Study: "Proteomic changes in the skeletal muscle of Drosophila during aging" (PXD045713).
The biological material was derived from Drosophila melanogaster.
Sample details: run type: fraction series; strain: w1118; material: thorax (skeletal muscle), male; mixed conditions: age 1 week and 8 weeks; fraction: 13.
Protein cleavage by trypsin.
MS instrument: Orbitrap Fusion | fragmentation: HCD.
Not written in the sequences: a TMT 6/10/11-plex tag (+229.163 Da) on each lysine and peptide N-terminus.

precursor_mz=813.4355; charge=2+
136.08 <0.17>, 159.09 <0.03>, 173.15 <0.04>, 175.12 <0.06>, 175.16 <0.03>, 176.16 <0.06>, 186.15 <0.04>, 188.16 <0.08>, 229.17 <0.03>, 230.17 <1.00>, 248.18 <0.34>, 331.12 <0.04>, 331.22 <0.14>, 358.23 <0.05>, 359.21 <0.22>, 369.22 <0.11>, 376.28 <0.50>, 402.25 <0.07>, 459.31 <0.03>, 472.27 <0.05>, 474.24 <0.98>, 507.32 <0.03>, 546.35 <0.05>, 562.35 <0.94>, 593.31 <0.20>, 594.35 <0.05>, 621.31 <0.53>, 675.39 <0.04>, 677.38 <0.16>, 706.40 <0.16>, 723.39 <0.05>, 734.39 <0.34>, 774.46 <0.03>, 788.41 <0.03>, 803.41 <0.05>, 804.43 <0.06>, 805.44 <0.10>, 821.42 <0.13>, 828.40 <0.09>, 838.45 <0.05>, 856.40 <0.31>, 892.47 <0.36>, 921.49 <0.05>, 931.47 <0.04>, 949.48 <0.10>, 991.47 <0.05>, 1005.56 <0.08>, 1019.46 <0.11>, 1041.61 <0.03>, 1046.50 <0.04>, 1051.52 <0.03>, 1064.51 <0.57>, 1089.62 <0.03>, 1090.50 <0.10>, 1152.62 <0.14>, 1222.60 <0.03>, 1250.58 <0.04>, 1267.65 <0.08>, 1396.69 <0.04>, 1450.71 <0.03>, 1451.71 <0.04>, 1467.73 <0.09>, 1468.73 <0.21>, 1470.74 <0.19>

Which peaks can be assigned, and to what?
y1 376.28 | y2 562.35 | y3 677.38 | y4 805.44 | y5 892.47 | y6 1005.56 | y7 1152.62 | y8 1267.65 | b1 359.21 | b2 474.24 | b3 621.31 | b4 734.39 | b5 821.42 | b6 949.48 | b7 1064.51 | b8 1250.58 | y4-NH3 788.41 | b5-H2O 803.41 | b6-H2O 931.47 | b7-H2O 1046.50 | a1 331.22 | a3 593.31 | a4 706.40 | a6 921.49 | p-H2O(2+) 804.43 | internal SQD 331.12 | imm(W) 159.09 | tag ion 230.17

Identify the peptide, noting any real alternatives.
EDFISQDWK
Confidence: 0.99

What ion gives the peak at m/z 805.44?
The peak at m/z 805.44 is assigned to y4, which represents the last 4 residues (QDWK), charge 1+.

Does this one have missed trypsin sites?
None were missed.